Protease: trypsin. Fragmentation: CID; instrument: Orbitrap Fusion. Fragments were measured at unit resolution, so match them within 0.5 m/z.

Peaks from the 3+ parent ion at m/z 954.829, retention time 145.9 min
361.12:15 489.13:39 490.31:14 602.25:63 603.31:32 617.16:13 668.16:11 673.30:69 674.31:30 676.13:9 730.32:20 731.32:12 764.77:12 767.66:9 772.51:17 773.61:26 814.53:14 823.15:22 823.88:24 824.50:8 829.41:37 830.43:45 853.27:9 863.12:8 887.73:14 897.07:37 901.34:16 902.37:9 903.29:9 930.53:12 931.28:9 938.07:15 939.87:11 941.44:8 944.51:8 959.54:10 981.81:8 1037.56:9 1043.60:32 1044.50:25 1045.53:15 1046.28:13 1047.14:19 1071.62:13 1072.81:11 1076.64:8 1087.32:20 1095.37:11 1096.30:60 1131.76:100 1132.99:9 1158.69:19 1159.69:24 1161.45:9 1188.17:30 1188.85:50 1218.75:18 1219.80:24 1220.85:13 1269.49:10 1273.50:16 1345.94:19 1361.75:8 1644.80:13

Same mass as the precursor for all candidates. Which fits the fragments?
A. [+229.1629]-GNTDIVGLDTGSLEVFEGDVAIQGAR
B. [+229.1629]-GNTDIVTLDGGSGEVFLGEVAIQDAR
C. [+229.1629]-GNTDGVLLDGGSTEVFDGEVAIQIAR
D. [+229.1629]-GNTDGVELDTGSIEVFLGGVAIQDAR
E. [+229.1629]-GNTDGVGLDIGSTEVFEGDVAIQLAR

Option B: [+229.1629]-GNTDIVTLDGGSGEVFLGEVAIQDAR.

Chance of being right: 99%
Peak assignments:
361.12 y3
489.13 y4
602.25 y5
673.30 y6
772.51 y7
901.34 y8
1071.62 y10
824.50 y16²⁺
853.27 y17²⁺
617.16 b4
730.32 b5
829.41 b6
930.53 b7
1043.60 b8
1158.69 b9
773.61 b14²⁺
1644.80 b15
823.15 b15²⁺
1046.28 b19²⁺
1095.37 b20²⁺
941.44 y9-NH3
490.31 y4 13C
603.31 y5 13C
674.31 y6 13C
902.37 y8 13C
1044.50 b8 13C
1072.81 y10 13C